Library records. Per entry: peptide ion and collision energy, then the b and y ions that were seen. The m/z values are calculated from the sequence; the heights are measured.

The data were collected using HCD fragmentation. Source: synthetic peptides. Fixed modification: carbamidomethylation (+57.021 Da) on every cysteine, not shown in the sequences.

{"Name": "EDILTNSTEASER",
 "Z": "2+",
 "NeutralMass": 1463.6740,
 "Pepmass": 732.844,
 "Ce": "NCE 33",
 "peaks": [[175.119, 20, "y1"], [245.077, 64, "b2"], [304.162, 4, "y2"], [358.161, 41, "b3"], [391.194, 9, "y3"], [462.231, 15, "y4"], [471.245, 5, "b4"], [572.293, 4, "b5"], [591.273, 10, "y5"], [692.321, 19, "y6"], [779.353, 30, "y7"], [893.396, 52, "y8"], [994.444, 100, "y9"], [1107.528, 43, "y10"], [1220.612, 2, "y11"]]}

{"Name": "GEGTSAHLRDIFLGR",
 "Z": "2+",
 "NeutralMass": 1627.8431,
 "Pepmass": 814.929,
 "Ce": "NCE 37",
 "peaks": [[175.119, 100, "y1"], [187.071, 19, "b2"], [232.140, 19, "y2"], [244.093, 16, "b3"], [345.140, 3, "b4"], [345.224, 6, "y3"], [492.293, 16, "y4"], [512.744, 26, "b10^2"], [563.828, 3, "y9^2"], [569.286, 16, "b11^2"], [599.346, 6, "y10^2"], [605.377, 94, "y5"], [640.269, 13, "b7"], [642.820, 6, "b12^2"], [699.362, 3, "b13^2"], [720.404, 29, "y6"], [721.897, 61, "y13^2"], [753.353, 13, "b8"], [909.454, 3, "b9"], [1024.481, 52, "b10"], [1284.633, 6, "b12"], [1454.739, 6, "b14"]]}

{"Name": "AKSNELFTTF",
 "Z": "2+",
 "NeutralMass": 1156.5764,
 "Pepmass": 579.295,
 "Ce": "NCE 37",
 "peaks": [[166.086, 100, "y1"], [200.139, 16, "b2"], [265.632, 1, "b5^2"], [267.134, 62, "y2"], [287.171, 3, "b3"], [368.182, 2, "y3"], [401.214, 3, "b4"], [530.257, 22, "b5"], [643.341, 25, "b6"], [790.409, 11, "b7"], [891.457, 4, "b8"], [992.505, 2, "b9"]]}